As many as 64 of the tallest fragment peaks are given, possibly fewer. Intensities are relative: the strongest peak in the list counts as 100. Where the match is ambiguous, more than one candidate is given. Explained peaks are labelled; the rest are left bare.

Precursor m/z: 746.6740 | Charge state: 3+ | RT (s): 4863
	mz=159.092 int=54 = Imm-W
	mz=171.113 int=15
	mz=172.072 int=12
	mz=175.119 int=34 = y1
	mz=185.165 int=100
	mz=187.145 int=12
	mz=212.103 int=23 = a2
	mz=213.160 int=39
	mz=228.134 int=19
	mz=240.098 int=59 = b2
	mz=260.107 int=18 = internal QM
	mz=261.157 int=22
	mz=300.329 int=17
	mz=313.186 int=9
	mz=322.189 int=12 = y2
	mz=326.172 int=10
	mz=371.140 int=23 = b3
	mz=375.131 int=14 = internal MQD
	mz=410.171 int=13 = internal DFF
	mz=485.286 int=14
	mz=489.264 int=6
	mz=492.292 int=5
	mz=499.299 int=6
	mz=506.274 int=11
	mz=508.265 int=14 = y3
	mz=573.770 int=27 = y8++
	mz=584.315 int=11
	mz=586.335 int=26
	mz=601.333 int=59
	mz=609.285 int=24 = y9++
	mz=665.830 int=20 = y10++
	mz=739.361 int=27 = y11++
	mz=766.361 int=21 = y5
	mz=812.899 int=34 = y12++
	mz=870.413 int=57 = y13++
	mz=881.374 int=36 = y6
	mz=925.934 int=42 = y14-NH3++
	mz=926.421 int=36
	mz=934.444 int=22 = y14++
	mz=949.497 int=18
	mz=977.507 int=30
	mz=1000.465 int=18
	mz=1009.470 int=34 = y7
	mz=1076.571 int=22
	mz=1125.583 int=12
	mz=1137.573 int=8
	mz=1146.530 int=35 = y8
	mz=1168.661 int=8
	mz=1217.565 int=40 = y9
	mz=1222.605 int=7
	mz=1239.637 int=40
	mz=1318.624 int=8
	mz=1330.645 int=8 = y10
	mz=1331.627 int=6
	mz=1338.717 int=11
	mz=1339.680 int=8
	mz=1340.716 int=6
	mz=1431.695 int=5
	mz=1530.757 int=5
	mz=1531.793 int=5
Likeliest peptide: [-17.0265]-QQMQDFFLAHKDEEWFR, probability 99%
Elemental formula: C103H140N26O29S
Theoretical neutral mass: 2237.0000 Da
Precursor mass error: +0.1 ppm
Explained intensity: 52%
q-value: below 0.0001
From protein: Serrate RNA effector molecule homolog (Srrt, Q99MR6)
Residues: 182-198
Taxon: Mus musculus
Probable second peptide in the scan: LVEGILHAPDAGWGNLVYVVNYPKDNK, 4+, precursor 746.14. Ions: b2 213.160, y2 261.157, y5 601.333, y8 977.507, y9 1076.571, y10 1239.637

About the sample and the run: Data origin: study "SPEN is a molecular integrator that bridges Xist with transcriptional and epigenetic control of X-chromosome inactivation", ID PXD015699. Organism(s): Mus musculus. The sample: material: nuclear extract; extract: GFP-trap immunoprecipitate. Proteolytic enzyme: trypsin. Precursors were fragmented using HCD; instrument: Q Exactive HF-X.